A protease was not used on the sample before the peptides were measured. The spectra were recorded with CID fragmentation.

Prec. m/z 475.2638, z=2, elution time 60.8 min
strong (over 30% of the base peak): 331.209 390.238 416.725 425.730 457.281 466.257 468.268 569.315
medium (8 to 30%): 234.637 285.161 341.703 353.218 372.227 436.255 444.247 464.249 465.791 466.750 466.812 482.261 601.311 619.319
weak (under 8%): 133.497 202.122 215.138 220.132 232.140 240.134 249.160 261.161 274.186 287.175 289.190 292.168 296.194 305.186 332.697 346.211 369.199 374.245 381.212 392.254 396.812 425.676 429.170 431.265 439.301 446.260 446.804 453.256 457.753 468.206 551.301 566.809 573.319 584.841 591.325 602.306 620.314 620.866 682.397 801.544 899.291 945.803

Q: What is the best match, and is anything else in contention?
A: (-17.03)-QGVLTHGRV [0.99]

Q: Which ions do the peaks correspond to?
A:
- int LT, 215.14
- y4++, 234.64
- a3+, 240.13
- y2+, 274.19
- y5++, 285.16
- y3+, 331.21
- y6-H2O++, 332.70
- y6++, 341.70
- a4+, 353.22
- b4+, 381.21
- b8++, 416.73
- b5-H2O+, 464.25
- precursor-H2O++, 466.26
- precursor-NH3++, 466.75
- y4+, 468.27
- b5+, 482.26
- y5-H2O+, 551.30
- y5+, 569.32
- a6+, 591.33
- b6-H2O+, 601.31
- b6+, 619.32
- y6+, 682.40

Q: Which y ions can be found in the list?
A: y2, y3, y4, y5 and y6.

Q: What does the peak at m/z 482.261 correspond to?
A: Identity of m/z 482.261: b5+ - the first 5 residues (QGVLT), charge 1+.

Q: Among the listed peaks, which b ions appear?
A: b4, b5, b6 and b8.

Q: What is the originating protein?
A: Small ribosomal subunit protein eS6 (RPS6, P62753), residues 65 to 73.